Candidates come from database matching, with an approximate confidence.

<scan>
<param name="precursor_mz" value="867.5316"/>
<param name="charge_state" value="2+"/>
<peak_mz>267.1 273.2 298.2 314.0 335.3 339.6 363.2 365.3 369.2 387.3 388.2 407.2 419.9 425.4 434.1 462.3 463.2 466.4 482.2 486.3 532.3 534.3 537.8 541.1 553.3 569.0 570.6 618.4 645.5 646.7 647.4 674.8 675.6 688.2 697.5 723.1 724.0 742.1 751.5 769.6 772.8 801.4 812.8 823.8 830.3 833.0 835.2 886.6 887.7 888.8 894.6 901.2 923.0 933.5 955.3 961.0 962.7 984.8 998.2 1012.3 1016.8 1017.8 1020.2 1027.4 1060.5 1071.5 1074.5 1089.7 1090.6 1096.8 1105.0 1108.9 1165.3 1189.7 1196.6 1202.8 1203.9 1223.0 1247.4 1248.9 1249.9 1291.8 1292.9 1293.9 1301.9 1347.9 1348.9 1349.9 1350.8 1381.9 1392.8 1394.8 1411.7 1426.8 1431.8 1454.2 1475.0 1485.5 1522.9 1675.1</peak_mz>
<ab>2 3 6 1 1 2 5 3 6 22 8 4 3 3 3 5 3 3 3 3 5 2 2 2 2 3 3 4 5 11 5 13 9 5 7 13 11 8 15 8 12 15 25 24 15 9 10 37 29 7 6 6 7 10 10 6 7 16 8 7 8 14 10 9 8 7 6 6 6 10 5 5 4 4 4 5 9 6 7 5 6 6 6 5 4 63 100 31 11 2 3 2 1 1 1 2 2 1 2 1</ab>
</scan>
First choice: LYGVVLKLPPPAVPVTA - near certain
Mass error: -0.3 ppm
Intensity explained: 26%
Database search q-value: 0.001
Neutral mass: 1733.049 Da
Fragment matches: 387.3 [y4], 486.3 [y5], 751.5 [y8], 1089.7 [y11], 1202.8 [y12], 1301.9 [y13], 532.3 [b5], 645.5 [b6], 886.6 [b8], 1248.9 [b12], 1347.9 [b13], 674.8 [b13++], 723.1 [b14++], 772.8 [b15++], 369.2 [y4-H2O], 388.2 [y4 isotope]

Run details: Source organism: Arabidopsis thaliana. Digestion of the proteins employed trypsin. Instrument for these spectra: LTQ Orbitrap Velos. Fragments were measured at unit resolution, so match them within 0.5 m/z.